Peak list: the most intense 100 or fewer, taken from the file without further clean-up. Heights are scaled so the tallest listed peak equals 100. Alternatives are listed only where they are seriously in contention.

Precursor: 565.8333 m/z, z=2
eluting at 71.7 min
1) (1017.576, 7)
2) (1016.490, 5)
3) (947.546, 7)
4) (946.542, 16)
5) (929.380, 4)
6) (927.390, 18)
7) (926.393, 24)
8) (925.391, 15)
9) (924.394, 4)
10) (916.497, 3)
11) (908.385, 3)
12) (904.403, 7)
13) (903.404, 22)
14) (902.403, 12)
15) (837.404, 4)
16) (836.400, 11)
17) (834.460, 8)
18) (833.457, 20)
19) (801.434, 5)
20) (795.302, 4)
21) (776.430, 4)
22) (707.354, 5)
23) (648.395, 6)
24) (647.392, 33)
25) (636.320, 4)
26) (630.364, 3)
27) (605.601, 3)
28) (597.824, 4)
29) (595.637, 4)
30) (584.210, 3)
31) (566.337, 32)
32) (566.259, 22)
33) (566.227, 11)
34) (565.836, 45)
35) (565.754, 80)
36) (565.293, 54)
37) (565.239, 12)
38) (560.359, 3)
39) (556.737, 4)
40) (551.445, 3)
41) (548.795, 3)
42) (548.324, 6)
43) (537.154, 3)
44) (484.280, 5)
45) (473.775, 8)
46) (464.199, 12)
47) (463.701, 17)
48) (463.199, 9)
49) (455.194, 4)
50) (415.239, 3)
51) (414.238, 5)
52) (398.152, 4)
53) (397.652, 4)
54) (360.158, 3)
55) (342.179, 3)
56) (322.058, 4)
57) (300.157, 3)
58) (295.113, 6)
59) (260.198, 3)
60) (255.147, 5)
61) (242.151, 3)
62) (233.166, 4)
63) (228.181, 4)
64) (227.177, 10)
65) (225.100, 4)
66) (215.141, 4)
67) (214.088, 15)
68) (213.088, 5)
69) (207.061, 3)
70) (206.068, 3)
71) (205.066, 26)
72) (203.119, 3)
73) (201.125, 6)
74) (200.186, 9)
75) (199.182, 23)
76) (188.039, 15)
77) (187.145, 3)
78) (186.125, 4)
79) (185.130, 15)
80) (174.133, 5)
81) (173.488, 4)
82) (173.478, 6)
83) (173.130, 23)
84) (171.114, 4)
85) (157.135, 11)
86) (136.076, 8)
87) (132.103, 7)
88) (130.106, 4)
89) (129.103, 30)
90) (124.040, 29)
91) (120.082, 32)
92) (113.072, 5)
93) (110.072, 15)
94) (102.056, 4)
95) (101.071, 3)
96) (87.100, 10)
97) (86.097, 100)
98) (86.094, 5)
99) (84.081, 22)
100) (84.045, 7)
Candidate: IALGEPLYRV
How sure: confident
Modified residues: none; Chemical formula: C53H87N13O14; Intensity explained: 31%; Protein: PRKCA-binding protein (PICK1, Q9NRD5); Species: Homo sapiens; Order not fixed by the main ion series: P6-V10
Peaks accounted for: 84.045 imm E-H2O, 86.097 imm L/I, 87.100 imm L/I isotope, 102.056 imm E, 136.076 imm Y, 157.135 a2+, 185.130 b2+, 242.151 internal ALG, 300.157 internal LGE, 473.775 y8++, 484.280 b5+, 565.836 p++, 566.337 p++ isotope, 630.364 y5-NH3+, 647.392 y5+, 648.395 y5+ isotope, 776.430 y6+, 833.457 y7+, 834.460 y7+ isotope, 946.542 y8+, 947.546 y8+ isotope, 1017.576 y9+
Apparently also in the isolation window: FM(ox)EAFFSHV, charge 2, m/z 565.75; its peaks: 255.147 y2+, 295.113 b2+, 342.179 y3+, 636.320 y5+, 707.354 y6+, 836.400 y7+

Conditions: The specimen is from Homo sapiens. Sample conditions: run type: fraction series; strain: SK-N-MC expressing HLA-A*02:01; material: cells; health: Ewing sarcoma; treatment: interferon gamma; dose: 100 IU/mL; time: 24 h; extract: HLA class I peptides (bb7.2 immunoprecipitation); fraction: 4. Protease: none. Run on Orbitrap Fusion, fragmented with HCD.